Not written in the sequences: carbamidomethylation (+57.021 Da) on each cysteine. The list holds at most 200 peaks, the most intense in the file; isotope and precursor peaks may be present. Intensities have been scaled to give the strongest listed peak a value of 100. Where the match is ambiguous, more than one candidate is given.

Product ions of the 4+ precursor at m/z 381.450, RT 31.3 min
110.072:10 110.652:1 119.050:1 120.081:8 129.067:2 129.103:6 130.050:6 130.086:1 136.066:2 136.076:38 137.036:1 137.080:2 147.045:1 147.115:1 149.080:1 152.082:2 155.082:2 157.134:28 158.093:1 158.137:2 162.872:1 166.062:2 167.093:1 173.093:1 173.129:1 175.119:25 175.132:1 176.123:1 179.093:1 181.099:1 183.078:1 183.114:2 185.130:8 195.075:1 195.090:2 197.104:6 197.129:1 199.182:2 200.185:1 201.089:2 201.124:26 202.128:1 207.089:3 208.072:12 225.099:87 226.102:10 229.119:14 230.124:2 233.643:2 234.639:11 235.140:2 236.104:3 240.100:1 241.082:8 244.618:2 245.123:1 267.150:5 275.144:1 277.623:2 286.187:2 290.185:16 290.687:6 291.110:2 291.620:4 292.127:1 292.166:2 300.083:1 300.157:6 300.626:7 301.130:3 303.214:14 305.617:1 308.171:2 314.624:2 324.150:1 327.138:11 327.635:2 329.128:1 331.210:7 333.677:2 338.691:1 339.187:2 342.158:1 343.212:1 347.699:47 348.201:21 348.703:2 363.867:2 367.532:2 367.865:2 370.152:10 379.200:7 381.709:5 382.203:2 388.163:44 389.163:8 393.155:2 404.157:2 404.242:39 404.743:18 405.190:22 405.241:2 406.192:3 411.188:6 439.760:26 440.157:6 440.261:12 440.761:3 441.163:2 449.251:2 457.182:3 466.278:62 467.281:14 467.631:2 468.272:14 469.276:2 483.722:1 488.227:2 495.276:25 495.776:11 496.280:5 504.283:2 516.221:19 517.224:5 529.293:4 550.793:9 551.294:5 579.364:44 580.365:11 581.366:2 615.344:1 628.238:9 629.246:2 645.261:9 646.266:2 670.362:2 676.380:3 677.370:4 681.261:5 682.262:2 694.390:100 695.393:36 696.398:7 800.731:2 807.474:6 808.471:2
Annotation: y1+ +R (175.119); y2+ +K (303.214); y3+ +Y (466.278); y3++ (233.643); y4+ +I (579.364); y4++ (290.185); y5+ +D (694.390); y5++ (347.699); y6+ +I (807.474); y6++ (404.242); y7++ +A (439.760); y8++ +E (504.283); b2+ +SH (225.099); b3+ +Y (388.163); b4+ +Q (516.221); b5+ +E (645.261); y1-NH3+ (158.093); y2-NH3+ (286.187); y3-NH3+ (449.251); y5-H2O+ (676.380); y5-NH3+ (677.370); y5-H2O++ (338.691); y5-NH3++ (339.187); y8-H2O++ (495.276); b2-H2O+ (207.089); b3-H2O+ (370.152); b5-NH3+ (628.238); b5-NH3++ (314.624); a2+ (197.104); a4+ (488.227); internal-AI-CO (157.134); internal-EA-CO (173.093); internal-EA-H2O (183.078); internal-AI (185.130); internal-EA (201.089); internal-ID-CO (201.124); internal-ID (229.119); internal-YQ (292.127); internal-YK (292.166); internal-AID (300.157); internal-HY (301.130); imm H (110.072); imm Y (136.076); imm Y M+1 (137.080); internal-AI-CO M+1 (158.137); y1+ M+1 (176.123); internal-ID-CO M+1 (202.128); b2+ M+1 (226.102); internal-ID M+1 (230.124); y4++ M+1 (290.687); y5++ M+1 (348.201); y5++ M+2 (348.703); b3+ M+1 (389.163); y6++ M+1 (404.743); y6++ M+2 (405.241); y7++ M+1 (440.261); y7++ M+2 (440.761); y3+ M+1 (467.281); y8-H2O++ M+1 (495.776); y8-H2O++ M+2 (496.280); b4+ M+1 (517.224); y4+ M+1 (580.365); y4+ M+2 (581.366); b5-NH3+ M+1 (629.246); b5+ M+1 (646.266); y5+ M+1 (695.393); y5+ M+2 (696.398); y6+ M+1 (808.471)
ID: SHYQEAIDIYKR (secure)
Mods: none
Formula: C68H103N19O21
Theoretical neutral mass: 1521.7576 Da
Cleavages seen: 10 of 11
Protein's organism: Homo sapiens
Order not fixed by the main ion series: S1-H2

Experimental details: The origin of the sample is Homo sapiens. Proteolytic enzyme: trypsin. Fragmentation was done with HCD.